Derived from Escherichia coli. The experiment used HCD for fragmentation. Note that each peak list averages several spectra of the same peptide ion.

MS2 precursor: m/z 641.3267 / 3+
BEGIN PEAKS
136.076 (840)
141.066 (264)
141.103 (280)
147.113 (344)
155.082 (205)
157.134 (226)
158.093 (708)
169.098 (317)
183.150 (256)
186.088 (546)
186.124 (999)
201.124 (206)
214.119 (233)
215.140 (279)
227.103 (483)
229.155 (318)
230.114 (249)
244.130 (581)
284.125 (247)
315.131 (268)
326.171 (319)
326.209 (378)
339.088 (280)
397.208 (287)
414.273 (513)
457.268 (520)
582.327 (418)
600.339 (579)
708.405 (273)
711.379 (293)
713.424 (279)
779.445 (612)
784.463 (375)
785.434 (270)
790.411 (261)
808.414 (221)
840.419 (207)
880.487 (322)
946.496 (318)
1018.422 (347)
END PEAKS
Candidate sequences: {"NAEF[Nitro]LQAYGVAIADGPLK": "90%"}
PTMs: nitration on F4 | Calculated monoisotopic mass: 1920.9581 Da | Share of listed intensity explained: 34%
Fragment matches: immonium Y = 136.076; a2 = 158.093; y6 = 600.339; b2 = 186.088; y4 = 414.273; y6-H2O = 582.327; y8 = 784.463; y1 = 147.113; y7 = 713.424; y14++ = 708.405; b3 = 315.131